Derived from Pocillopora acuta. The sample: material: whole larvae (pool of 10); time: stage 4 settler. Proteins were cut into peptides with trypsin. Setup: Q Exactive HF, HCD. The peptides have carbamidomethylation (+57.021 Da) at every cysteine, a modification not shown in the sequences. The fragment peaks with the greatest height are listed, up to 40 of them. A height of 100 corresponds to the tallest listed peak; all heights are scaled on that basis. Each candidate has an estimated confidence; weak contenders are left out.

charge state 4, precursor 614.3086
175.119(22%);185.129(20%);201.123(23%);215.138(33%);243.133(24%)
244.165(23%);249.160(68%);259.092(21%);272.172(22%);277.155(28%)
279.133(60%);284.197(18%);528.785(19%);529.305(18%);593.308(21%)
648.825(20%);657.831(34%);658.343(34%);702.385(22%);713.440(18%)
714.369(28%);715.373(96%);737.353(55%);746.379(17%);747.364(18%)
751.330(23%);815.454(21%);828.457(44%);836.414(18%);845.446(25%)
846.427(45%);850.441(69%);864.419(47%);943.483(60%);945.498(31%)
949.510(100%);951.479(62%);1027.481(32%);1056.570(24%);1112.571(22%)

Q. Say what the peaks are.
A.
175.12 → y1
272.17 → y2
529.31 → y4
715.37 → y6
828.46 → y7
943.48 → y8
1056.57 → y9
528.79 → y9^2
593.31 → y10^2
657.83 → y11^2
714.37 → y12^2
751.33 → b7
864.42 → b8
1027.48 → b9
648.83 → y11-H2O^2
747.36 → b13-H2O^2
201.12 → internal SL
215.14 → internal LE-CO
243.13 → internal LE
249.16 → internal LY-CO
259.09 → internal EE
277.16 → internal LY

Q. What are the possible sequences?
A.
1. KHPDADSLYLEEIDIGEEKPR	confident
Probably co-isolated: ESLHGNVIVYP (2+), giving y2 279.13, b7 737.35, b8 850.44, b9 949.51, b10 1112.57